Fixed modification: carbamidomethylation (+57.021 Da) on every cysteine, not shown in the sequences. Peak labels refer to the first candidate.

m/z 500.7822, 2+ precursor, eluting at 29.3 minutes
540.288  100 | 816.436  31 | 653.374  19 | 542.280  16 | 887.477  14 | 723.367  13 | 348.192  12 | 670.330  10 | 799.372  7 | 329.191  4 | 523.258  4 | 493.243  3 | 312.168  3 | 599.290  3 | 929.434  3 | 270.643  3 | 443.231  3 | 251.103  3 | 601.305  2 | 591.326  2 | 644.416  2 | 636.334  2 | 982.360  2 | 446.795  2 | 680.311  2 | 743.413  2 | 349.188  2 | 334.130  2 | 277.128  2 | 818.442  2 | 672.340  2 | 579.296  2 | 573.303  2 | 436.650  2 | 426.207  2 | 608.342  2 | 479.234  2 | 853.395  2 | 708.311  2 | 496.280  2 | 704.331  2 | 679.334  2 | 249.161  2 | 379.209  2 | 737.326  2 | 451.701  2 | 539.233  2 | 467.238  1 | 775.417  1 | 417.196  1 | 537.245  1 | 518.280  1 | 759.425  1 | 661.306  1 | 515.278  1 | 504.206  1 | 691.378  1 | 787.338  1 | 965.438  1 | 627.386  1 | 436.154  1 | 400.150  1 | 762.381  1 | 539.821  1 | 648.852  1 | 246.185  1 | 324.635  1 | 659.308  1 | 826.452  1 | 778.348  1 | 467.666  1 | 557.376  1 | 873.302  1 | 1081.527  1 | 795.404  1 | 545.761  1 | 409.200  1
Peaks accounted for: 270.643 -> y5++ | 312.168 -> y3-NH3 | 329.191 -> y3 | 348.192 -> b3 | 426.207 -> y4-NH3 | 443.231 -> y4 | 523.258 -> y5-NH3 | 540.288 -> y5 | 636.334 -> y6-NH3 | 653.374 -> y6 | 816.436 -> y7 | 826.452 -> b8 | 887.477 -> y8
Best hit: LAYLPNPGR, 99%
Modified residues: none; Molecular formula: C46H73N13O12; Calculated monoisotopic mass: 999.5502 Da; Precursor error: -0.3 ppm; Taxon: Flavobacterium johnsoniae; Observed mass: 999.550 Da

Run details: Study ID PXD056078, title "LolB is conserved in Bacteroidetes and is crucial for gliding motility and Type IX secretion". The sample was obtained from Flavobacterium johnsoniae. Proteins were subjected to digestion with trypsin. For these measurements the instrument was timsTOF Pro.